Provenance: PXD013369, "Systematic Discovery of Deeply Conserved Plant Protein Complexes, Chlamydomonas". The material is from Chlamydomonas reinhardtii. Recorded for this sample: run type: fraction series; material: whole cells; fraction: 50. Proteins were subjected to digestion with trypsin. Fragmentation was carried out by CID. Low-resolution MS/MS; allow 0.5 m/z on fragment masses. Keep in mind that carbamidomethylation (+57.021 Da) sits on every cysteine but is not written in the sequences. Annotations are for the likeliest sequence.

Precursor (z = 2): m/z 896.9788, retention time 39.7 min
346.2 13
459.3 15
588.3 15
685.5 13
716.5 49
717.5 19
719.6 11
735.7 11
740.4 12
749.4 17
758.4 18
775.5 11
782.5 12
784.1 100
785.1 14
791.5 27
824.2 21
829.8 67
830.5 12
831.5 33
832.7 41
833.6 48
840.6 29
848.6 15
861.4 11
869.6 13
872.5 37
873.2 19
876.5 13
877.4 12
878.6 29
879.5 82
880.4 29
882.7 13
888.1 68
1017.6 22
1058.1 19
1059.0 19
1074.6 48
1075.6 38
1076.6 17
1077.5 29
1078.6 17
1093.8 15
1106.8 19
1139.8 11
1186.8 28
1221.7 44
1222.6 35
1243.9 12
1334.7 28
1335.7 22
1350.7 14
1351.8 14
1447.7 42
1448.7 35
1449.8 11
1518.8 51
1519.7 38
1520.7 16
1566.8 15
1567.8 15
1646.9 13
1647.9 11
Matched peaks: 346.2 -> y3, 459.3 -> y4, 588.3 -> y5, 716.5 -> y6, 831.5 -> y7, 1017.6 -> y8, 1074.6 -> y9, 1221.7 -> y10, 1350.7 -> y11, 740.4 -> y12++, 1566.8 -> y13, 784.1 -> y13++, 840.6 -> y14++, 1077.5 -> b9, 1334.7 -> b11, 1447.7 -> b12, 1518.8 -> b13, 1646.9 -> b14, 824.2 -> b14++, 758.4 -> b7-H2O, 888.1 -> prec-H2O++, 717.5 -> y6 M+1, 1075.6 -> y9 M+1, 1078.6 -> b9 M+1, 1222.6 -> y10 M+1, 1335.7 -> b11 M+1, 1351.8 -> y11 M+1, 1448.7 -> b12 M+1, 1519.7 -> b13 M+1, 1567.8 -> y13 M+1, 1647.9 -> b14 M+1
Peptide call: ILSEEFGWDKEIAKK, probability 0.99
Modified residues: none; Elemental formula: C83H129N19O25; Calculated monoisotopic mass: 1791.9407 Da; Mass error: +1.3 ppm; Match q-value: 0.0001; Taxon: Chlamydomonas reinhardtii; Neutral mass: 1791.943 Da